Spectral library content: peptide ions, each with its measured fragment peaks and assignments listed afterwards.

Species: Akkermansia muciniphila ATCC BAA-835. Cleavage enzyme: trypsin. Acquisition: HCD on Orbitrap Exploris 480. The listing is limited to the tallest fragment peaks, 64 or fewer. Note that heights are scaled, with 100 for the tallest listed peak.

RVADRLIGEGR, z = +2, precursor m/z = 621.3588
110.071 4 / 112.087 3 Imm-R-17 / 115.087 2 / 129.102 5 / 136.076 2 / 140.081 2
140.534 1 / 141.102 1 / 157.108 4 y(1)-18 / 158.093 1 y(1)-17 / 169.097 3 / 175.119 8 y(1)
199.180 2 int(LI-28) / 212.139 3 / 227.176 2 int(LI) / 232.140 8 y(2) / 240.134 4 / 255.145 30
272.170 8 / 332.161 3 / 344.242 1 / 354.213 4 / 371.238 1 / 408.223 1
417.761 1 / 418.202 1 y(4) / 421.729 5 / 442.241 14 b(4) / 501.812 2 / 502.907 1
532.262 1 / 534.301 7 b(10)^2 / 537.325 2 / 543.307 29 y(10)^2 / 582.333 3 / 582.826 2
583.316 2 / 591.338 17 / 600.346 19 / 602.816 3 / 603.340 21 / 604.327 13
612.353 100 parent-18^2 / 644.370 3 y(6) / 697.320 3 / 745.399 4 / 753.862 3 / 763.488 1
783.453 2 y(7)-17 / 800.476 8 y(7) / 807.315 3 / 809.373 1 / 816.917 2 / 817.409 2
818.383 5 / 834.530 2 / 842.453 7 / 874.415 1 / 883.440 1 / 1002.607 2
1010.577 3 b(9) / 1067.596 2 b(10) / 1085.605 2 y(10) / 1204.630 3
Certainty: 99%

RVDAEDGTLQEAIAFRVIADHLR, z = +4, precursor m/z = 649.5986
101.071 9 Imm-Q / 102.055 4 Imm-E / 131.117 3 / 175.119 7 y(1) / 187.143 3 / 242.150 7 int(LQ)
256.093 2 / 258.108 6 int(QE) / 343.660 4 b(6)^2 / 371.201 6 b(3) / 372.169 2 b(7)^2 / 390.684 3
399.690 10 / 404.681 3 / 408.696 3 / 413.689 12 b(8)-18^2 / 422.693 8 b(8)^2 / 425.262 32 y(3)
442.239 9 b(4) / 447.226 2 / 456.232 15 / 470.231 8 b(9)-18^2 / 534.258 4 b(10)-18^2 / 540.969 13
543.271 3 / 563.826 9 y(9)^2 / 571.282 15 b(5) / 599.348 28 y(10)^2 / 607.785 6 b(11)^2 / 611.326 5 y(5)
634.339 2 / 640.837 5 / 641.084 3 / 655.887 34 y(11)^2 / 682.896 2 y(12)-17^2 / 686.310 16 b(6)
691.406 59 y(12)^2 / 724.408 2 y(6) / 743.332 23 b(7) / 746.923 6 y(13)-18^2 / 747.423 6 y(13)-18^2 iso1 / 755.928 85 y(13)^2
800.355 10 / 801.941 2 / 802.451 4 / 802.941 4 / 810.951 7 y(14)-18^2 / 811.445 36 y(14)-17^2
816.384 7 a(8) / 819.957 100 y(14)^2 / 823.491 3 / 826.368 36 b(8)-18 / 844.379 57 b(8) / 858.983 4
867.987 3 y(15)-17^2 / 876.500 22 y(15)^2 / 886.515 2 / 929.469 8 a(9) / 939.448 4 b(9)-18 / 956.041 2
957.461 23 b(9) / 1085.526 5 b(10) / 1086.581 8 / 1214.646 7
Certainty: 99%

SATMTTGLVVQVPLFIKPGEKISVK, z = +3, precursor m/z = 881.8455
129.102 17 y(1)-18 / 131.081 12 a(2) / 159.076 16 b(2) / 200.139 24 int(VQ-28) / 205.100 11 int(TM-28) / 210.124 9
228.134 48 int(VQ) / 233.095 11 int(TM) / 242.114 32 b(3)-18 / 260.124 53 b(3) / 270.182 8 int(GLV) / 323.209 9
327.203 29 int(VVQ) / 333.213 8 y(3) / 341.218 12 / 358.212 9 int(PLF) / 373.154 14 b(4)-18 / 391.164 8 b(4)
456.190 10 / 474.199 14 b(5)-18 / 492.208 9 b(5) / 497.310 8 / 557.237 10 / 575.248 9 b(6)-18
594.308 40 / 598.358 9 / 632.266 9 b(7)-18 / 679.692 10 / 680.027 22 / 690.357 36
697.428 9 / 728.453 64 y(13)^2 / 745.356 12 b(8)-18 / 777.984 20 y(14)^2 / 798.474 8 / 833.507 11 y(15)-17^2
842.015 18 y(15)^2 / 844.428 9 b(9)-18 / 857.510 51 y(8) / 876.133 9 / 876.483 9 / 877.450 15
891.550 57 y(16)^2 / 916.513 11 / 941.086 45 y(17)^2 / 985.612 21 y(9) / 989.509 11 / 997.633 13 y(18)^2
1003.439 10 / 1026.141 36 y(19)^2 / 1076.673 37 y(20)^2 / 1077.160 38 / 1090.546 12 / 1098.710 13 y(10)
1099.695 8 / 1116.529 20 / 1127.192 38 y(21)^2 / 1152.071 23 / 1187.610 57 / 1192.717 11 y(22)^2
1193.202 16 / 1245.765 9 y(11) / 1455.896 100 y(13) / 1554.961 10 y(14)
Certainty: 99%

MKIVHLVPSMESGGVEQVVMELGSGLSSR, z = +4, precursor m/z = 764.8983
101.071 8 Imm-Q / 102.055 10 Imm-E / 104.053 14 Imm-M / 129.102 14 / 143.118 10 int(LG-28) / 171.113 10 int(LG)
175.120 5 y(1) / 240.098 4 int(EQ-18) / 258.109 6 int(EQ) / 261.090 14 int(ME) / 262.150 5 y(2) / 284.197 6
349.183 13 y(3) / 357.174 4 / 445.173 4 int(PSME) / 462.266 7 y(4) / 519.290 25 y(5) / 565.958 5
594.318 5 / 606.320 28 y(6) / 608.315 6 b(17)^3 / 633.333 5 / 641.332 5 b(18)^3 / 645.328 5 y(7)-18
663.343 100 y(7) / 722.444 6 b(6) / 733.878 17 b(14)^2 / 756.403 8 / 769.431 8 / 776.426 33 y(8)
783.414 18 b(15)^2 / 807.130 5 / 821.505 29 b(7) / 847.934 14 b(16)^2 / 849.474 8 / 856.454 4
856.948 6 / 861.296 7 / 861.475 7 / 884.095 6 / 887.473 5 / 888.158 11
888.481 7 / 905.468 28 y(9) / 911.964 37 b(17)^2 / 925.529 6 / 925.846 9 / 947.498 6
953.494 4 / 961.498 35 b(18)^2 / 1002.456 6 / 1011.037 15 b(19)^2 / 1011.534 24 b(19)^2 iso1 / 1033.256 4
1036.509 34 y(10) / 1076.574 7 / 1077.058 6 / 1096.616 5 / 1101.485 5 / 1135.579 15 y(11)
1141.082 7 b(21)^2 / 1141.576 13 b(21)^2 iso1 / 1153.153 4 / 1187.625 14
Certainty: 98%

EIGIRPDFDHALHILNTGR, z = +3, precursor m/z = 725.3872
110.071 100 Imm-H / 120.081 19 Imm-F / 129.102 42 / 136.076 15 / 175.119 15 y(1) / 215.139 25 a(2)
223.156 11 int(LH-28) / 244.167 13 / 251.150 16 int(LH) / 300.156 9 b(3) / 405.733 42 y(7)^2 / 447.236 20 y(4)
462.276 12 y(8)^2 / 497.795 12 y(9)^2 / 560.315 84 y(5) / 566.324 34 y(10)^2 / 566.823 45 y(10)^2 iso1 / 576.793 25
582.288 11 / 590.792 47 b(10)^2 / 591.292 60 b(10)^2 iso1 / 612.313 9 / 613.314 12 / 617.806 9
626.310 47 b(11)^2 / 626.811 64 b(11)^2 iso1 / 673.400 82 y(6) / 682.707 15 / 682.854 17 b(12)^2 / 683.356 32
714.043 9 / 719.382 10 parent-18^3 / 719.717 55 parent-17^3 / 737.378 16 / 737.885 24 / 742.875 9 b(13)-17^2
751.384 18 b(13)^2 / 751.883 38 / 763.385 10 / 781.420 21 b(7) / 794.425 9 / 804.413 10
808.417 13 / 808.930 10 / 810.458 94 y(7) / 840.113 11 / 840.428 12 / 865.463 9
889.475 11 / 922.016 15 / 922.513 25 / 923.538 51 y(8) / 958.500 11 / 967.014 11
994.572 21 y(9) / 1015.539 9 / 1026.514 9 / 1043.515 74 b(9) / 1120.553 9 / 1207.637 11
1251.626 9 / 1252.619 9 / 1364.688 14 b(12) / 1365.697 25
Certainty: 99%